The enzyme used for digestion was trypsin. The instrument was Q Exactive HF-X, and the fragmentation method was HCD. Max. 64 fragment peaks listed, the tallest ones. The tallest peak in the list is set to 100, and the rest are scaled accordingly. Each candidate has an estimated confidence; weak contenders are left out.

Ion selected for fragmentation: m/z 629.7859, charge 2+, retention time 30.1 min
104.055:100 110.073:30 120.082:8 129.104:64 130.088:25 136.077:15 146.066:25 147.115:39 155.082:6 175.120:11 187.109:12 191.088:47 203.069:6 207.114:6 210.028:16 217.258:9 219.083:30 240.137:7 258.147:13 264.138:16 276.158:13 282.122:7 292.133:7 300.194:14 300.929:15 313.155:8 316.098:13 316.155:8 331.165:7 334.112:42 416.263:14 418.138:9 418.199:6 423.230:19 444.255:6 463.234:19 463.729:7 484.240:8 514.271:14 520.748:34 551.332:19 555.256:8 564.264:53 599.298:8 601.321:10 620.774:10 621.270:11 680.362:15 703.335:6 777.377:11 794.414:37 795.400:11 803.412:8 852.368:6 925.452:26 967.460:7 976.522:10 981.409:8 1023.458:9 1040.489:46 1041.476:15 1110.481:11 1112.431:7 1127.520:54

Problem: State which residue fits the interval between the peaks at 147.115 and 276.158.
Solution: Subtraction gives 129.043, which matches the residue mass of glutamate (E) (129.043).

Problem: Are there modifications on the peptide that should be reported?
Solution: No, there is none to report.

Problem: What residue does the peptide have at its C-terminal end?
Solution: K, lysine.

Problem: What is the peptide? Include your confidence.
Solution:
- MSDMNEKFEK [0.99]

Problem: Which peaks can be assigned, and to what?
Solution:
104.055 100 immonium M
110.073 30 unassigned
120.082 8 immonium F
129.104 64 y1-H2O
130.088 25 y1-NH3
136.077 15 unassigned
146.066 25 unassigned
147.115 39 y1
155.082 6 unassigned
175.120 11 unassigned
187.109 12 unassigned
191.088 47 a2
203.069 6 internal SD
207.114 6 unassigned
210.028 16 unassigned
217.258 9 unassigned
219.083 30 b2
240.137 7 unassigned
258.147 13 y2-H2O
264.138 16 unassigned
276.158 13 y2
282.122 7 unassigned
292.133 7 unassigned
300.194 14 unassigned
300.929 15 unassigned
313.155 8 unassigned
316.098 13 b3-H2O
316.155 8 unassigned
331.165 7 unassigned
334.112 42 b3
416.263 14 unassigned
418.138 9 unassigned
418.199 6 unassigned
423.230 19 y3
444.255 6 unassigned
463.234 19 y7(2+)
463.729 7 unassigned
484.240 8 unassigned
514.271 14 unassigned
520.748 34 y8(2+)
551.332 19 y4
555.256 8 y9-H2O(2+)
564.264 53 y9(2+)
599.298 8 unassigned
601.321 10 unassigned
620.774 10 precursor-H2O(2+)
621.270 11 precursor-NH3(2+)
680.362 15 y5
703.335 6 unassigned
777.377 11 unassigned
794.414 37 y6
795.400 11 unassigned
803.412 8 unassigned
852.368 6 unassigned
925.452 26 y7
967.460 7 unassigned
976.522 10 unassigned
981.409 8 unassigned
1023.458 9 y8-NH3
1040.489 46 y8
1041.476 15 unassigned
1110.481 11 y9-NH3
1112.431 7 unassigned
1127.520 54 y9

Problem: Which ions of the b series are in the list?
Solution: b2 and b3.

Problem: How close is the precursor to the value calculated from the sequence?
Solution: m/z calculated: 629.7758. Resulting error: +16.1 ppm.

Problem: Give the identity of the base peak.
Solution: mz=104.055; ion=immonium M; description=the immonium ion of methionine